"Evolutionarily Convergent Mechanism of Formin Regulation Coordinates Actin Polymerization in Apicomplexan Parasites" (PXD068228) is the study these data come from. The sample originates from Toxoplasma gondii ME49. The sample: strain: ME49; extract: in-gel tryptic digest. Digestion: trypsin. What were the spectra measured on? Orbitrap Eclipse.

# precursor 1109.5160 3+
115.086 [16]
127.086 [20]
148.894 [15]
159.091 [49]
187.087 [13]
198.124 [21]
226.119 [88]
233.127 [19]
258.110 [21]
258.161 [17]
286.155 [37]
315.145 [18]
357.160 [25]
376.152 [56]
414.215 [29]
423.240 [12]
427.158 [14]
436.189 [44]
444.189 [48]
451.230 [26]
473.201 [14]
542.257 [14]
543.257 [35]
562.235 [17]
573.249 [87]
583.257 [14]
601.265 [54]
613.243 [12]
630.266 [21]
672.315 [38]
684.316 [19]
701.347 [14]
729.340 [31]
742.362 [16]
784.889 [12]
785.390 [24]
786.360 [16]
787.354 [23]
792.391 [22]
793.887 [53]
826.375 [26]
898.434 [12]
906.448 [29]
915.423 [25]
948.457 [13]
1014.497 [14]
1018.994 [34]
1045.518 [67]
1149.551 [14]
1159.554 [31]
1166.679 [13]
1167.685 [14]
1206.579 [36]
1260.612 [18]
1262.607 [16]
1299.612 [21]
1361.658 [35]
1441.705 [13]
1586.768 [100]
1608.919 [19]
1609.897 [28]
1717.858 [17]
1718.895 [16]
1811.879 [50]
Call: VWQEWWPYDPQPQPQTTNPYLVHC[Carbamidomethyl]EK (99%)
Modified residues: carbamidomethylation on C24; Calculated monoisotopic mass: 3325.5291 Da; Matched intensity: 75%; Backbone bonds with an ion: 17 of 25; Organism: Toxoplasma gondii; Precursor neutral mass: 3325.526 Da
What each peak is:
115.086 [16] [unknown]
127.086 [20] [unknown]
148.894 [15] [unknown]
159.091 [49] [W immonium]
187.087 [13] [unknown]
198.124 [21] [int PQ-CO]
226.119 [88] [int PQ]
233.127 [19] [unknown]
258.110 [21] [int QE]
258.161 [17] [a2]
286.155 [37] [b2]
315.145 [18] [int WQ]
357.160 [25] [unknown]
376.152 [56] [int PYD]
414.215 [29] [b3]
423.240 [12] [unknown]
427.158 [14] [unknown]
436.189 [44] [y3]
444.189 [48] [int WQE]
451.230 [26] [int PQPQ]
473.201 [14] [int PYDP]
542.257 [14] [int PQTTN]
543.257 [35] [b4]
562.235 [17] [int WPYD]
573.249 [87] [y4]
583.257 [14] [unknown]
601.265 [54] [int PYDPQ]
613.243 [12] [unknown]
630.266 [21] [int WQEW]
672.315 [38] [y5]
684.316 [19] [unknown]
701.347 [14] [a5]
729.340 [31] [b5]
742.362 [16] [unknown]
784.889 [12] [y13-H2O²⁺]
785.390 [24] [y6]
786.360 [16] [unknown]
787.354 [23] [unknown]
792.391 [22] [unknown]
793.887 [53] [y13²⁺]
826.375 [26] [unknown]
898.434 [12] [unknown]
906.448 [29] [y15²⁺]
915.423 [25] [b6]
948.457 [13] [y7]
1014.497 [14] [unknown]
1018.994 [34] [y17²⁺]
1045.518 [67] [y8]
1149.551 [14] [y19-NH3²⁺]
1159.554 [31] [y9]
1166.679 [13] [unknown]
1167.685 [14] [unknown]
1206.579 [36] [y20²⁺]
1260.612 [18] [y10]
1262.607 [16] [unknown]
1299.612 [21] [y21²⁺]
1361.658 [35] [y11]
1441.705 [13] [unknown]
1586.768 [100] [y13]
1608.919 [19] [unknown]
1609.897 [28] [unknown]
1717.858 [17] [unknown]
1718.895 [16] [unknown]
1811.879 [50] [y15]